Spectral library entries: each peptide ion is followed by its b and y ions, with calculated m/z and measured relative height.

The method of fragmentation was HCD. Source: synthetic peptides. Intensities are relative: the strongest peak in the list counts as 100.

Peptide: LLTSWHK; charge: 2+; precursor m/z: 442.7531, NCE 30
147.11 7 y1
227.18 22 b2
284.17 24 y2
328.22 3 b3
329.67 6 y5(2+)
386.21 7 y6(2+)
470.25 11 y3
557.28 14 y4
658.33 100 y5
771.41 26 y6

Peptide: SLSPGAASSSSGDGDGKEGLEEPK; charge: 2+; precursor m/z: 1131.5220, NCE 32
147.11 4 y1
201.12 16 b2
244.17 55 y2
288.16 7 b3
373.21 6 y3
442.23 1 b5
502.25 6 y4
513.27 6 b6
584.30 7 b7
615.33 3 y5
671.34 3 b8
672.36 15 y6
796.36 2 y16(2+)
801.40 10 y7
839.87 6 y17(2+)
845.40 1 b10
875.39 6 y18(2+)
910.91 4 y19(2+)
929.49 3 y8
932.43 1 b11
939.42 4 y20(2+)
986.52 29 y9
987.95 100 y21(2+)
1031.46 30 y22(2+)
1101.54 3 y10
1104.48 3 b13
1158.56 29 y11
1273.59 4 y12
1330.61 12 y13
1417.64 10 y14
1504.68 11 y15
1590.69 2 b18
1591.71 14 y16
1678.74 16 y17
1749.78 9 y18
1820.81 3 y19
1877.84 2 y20
1889.84 2 b21
1974.89 3 y21

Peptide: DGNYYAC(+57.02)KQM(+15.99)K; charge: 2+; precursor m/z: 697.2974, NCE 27
147.11 17 y1
287.10 100 b3
294.15 19 y2
450.16 43 b4
550.30 18 y4
554.25 39 y8(2+)
611.27 15 y9(2+)
639.78 79 y10(2+)
684.26 15 b6
710.33 40 y5
781.37 85 y6
944.43 95 y7
1100.45 13 b9

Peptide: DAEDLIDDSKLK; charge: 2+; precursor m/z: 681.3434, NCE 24
147.11 21 y1
187.07 47 b2
260.20 14 y2
316.11 30 b3
431.14 67 b4
466.28 5 y8(2+)
475.32 16 y4
523.79 17 y9(2+)
544.22 58 b5
588.31 55 y10(2+)
590.35 20 y5
623.83 29 y11(2+)
657.31 24 b6
705.38 82 y6
772.34 5 b7
818.46 100 y7
931.55 37 y8
1046.57 46 y9
1175.62 12 y10
1215.57 8 b11

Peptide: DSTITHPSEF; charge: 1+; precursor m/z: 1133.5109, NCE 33
295.13 7 y2
304.11 23 b3
382.16 8 y3
417.20 26 b4
479.21 100 y4
518.25 55 b5
616.27 41 y5
655.30 73 b6
717.32 26 y6
752.36 6 b7
830.40 4 y7
839.39 7 b8
931.45 6 y8
968.43 17 b9
1018.48 7 y9

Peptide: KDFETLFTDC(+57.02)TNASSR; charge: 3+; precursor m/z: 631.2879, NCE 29
175.12 10 y1
244.13 10 b2
262.15 14 y2
318.16 1 y6(2+)
349.18 47 y3
391.20 8 b3
398.17 12 y7(2+)
420.22 51 y4
441.22 2 b7(2+)
455.69 1 y8(2+)
491.75 11 b8(2+)
506.21 7 y9(2+)
520.24 12 b4
534.26 94 y5
549.26 2 b9(2+)
579.75 4 y10(2+)
621.29 26 b5
635.31 82 y6
734.37 100 b6
772.34 2 b13(2+)
795.34 58 y7
881.44 50 b7
910.37 59 y8
982.49 13 b8
1011.42 41 y9
1097.52 19 b9
1158.48 8 y10
1257.55 2 b10

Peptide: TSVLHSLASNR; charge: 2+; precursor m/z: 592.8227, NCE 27
175.12 5 y1
189.09 10 b2
288.16 36 b3
289.16 5 y2
376.19 11 y3
392.71 59 y7(2+)
401.24 11 b4
447.23 19 y4
449.25 44 y8(2+)
498.78 31 y9(2+)
538.30 27 b5
542.30 15 y10(2+)
560.32 25 y5
625.33 11 b6
647.35 100 y6
738.41 6 b7
784.41 98 y7
809.45 5 b8
896.48 1 b9
897.49 33 y8
996.56 6 y9

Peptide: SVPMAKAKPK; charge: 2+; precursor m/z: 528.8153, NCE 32
147.11 2 y1
187.11 8 b2
244.17 5 y2
284.16 1 b3
321.72 1 y6(2+)
372.26 1 y3
387.24 2 y7(2+)
407.24 1 b8(2+)
415.20 1 b4
435.77 100 y8(2+)
443.30 3 y4
485.30 1 y9(2+)
486.24 1 b5
571.39 2 y5
642.43 9 y6
685.37 2 b7
773.47 5 y7
813.47 1 b8
870.52 18 y8

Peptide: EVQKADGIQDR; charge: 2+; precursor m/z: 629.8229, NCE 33
175.12 19 y1
229.12 8 b2
290.15 5 y2
357.18 11 b3
418.20 9 y3
451.74 19 y8(2+)
515.77 14 y9(2+)
531.29 3 y4
556.31 4 b5
565.30 7 y10(2+)
588.31 60 y5
671.34 2 b6
703.34 54 y6
728.36 3 b7
774.37 100 y7
902.47 55 y8
1030.53 19 y9
1084.53 2 b10

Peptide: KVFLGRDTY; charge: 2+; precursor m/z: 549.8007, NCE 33
182.08 2 y1
228.17 6 b2
283.13 1 y2
375.24 2 b3
408.74 1 b7(2+)
436.22 1 y7(2+)
459.26 1 b8(2+)
488.32 1 b4
554.26 1 y4
611.28 20 y5
724.36 23 y6
816.47 1 b7
871.43 100 y7
970.50 35 y8

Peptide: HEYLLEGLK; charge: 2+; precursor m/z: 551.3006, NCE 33
147.11 100 y1
260.20 16 y2
267.11 91 b2
317.22 35 y3
430.17 18 b3
446.26 25 y4
543.26 25 b4
559.34 14 y5
656.34 26 b5
672.43 11 y6
785.38 14 b6
835.49 59 y7
842.40 27 b7
955.49 7 b8
964.53 44 y8

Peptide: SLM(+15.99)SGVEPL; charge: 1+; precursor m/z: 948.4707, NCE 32
132.10 28 y1
201.12 17 b2
229.15 100 y2
348.16 55 b3
358.20 7 y3
435.19 9 b4
492.21 64 b5
591.28 54 b6
720.32 29 b7

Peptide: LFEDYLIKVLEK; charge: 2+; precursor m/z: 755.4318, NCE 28
147.11 30 y1
261.16 87 b2
276.16 27 y2
389.24 27 y3
390.20 17 b3
488.31 29 y4
503.32 11 y8(2+)
505.23 28 b4
560.83 16 y9(2+)
616.40 45 y5
625.36 90 y10(2+)
668.29 21 b5
698.89 100 y11(2+)
729.49 56 y6
781.38 30 b6
842.57 46 y7
894.46 14 b7
1005.63 37 y8
1022.56 3 b8
1120.66 47 y9
1121.62 36 b9
1234.71 14 b10
1249.70 82 y10
1363.75 11 b11
1396.77 6 y11

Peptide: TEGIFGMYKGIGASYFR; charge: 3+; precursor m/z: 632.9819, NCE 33
175.12 11 y1
231.10 64 b2
288.12 66 b3
322.19 4 y2
401.20 5 b4
485.25 5 y3
499.77 18 y9(2+)
548.27 1 b5
572.28 12 y4
581.31 9 y10(2+)
643.32 10 y5
646.83 4 y11(2+)
675.34 22 y12(2+)
700.34 63 y6
748.87 48 y13(2+)
805.41 4 y14(2+)
813.43 16 y7
833.92 39 y15(2+)
870.45 100 y8
898.45 3 y16(2+)
998.54 31 y9
1084.51 2 b10
1161.61 17 y10
1292.65 4 y11
1349.67 7 y12
1496.74 2 y13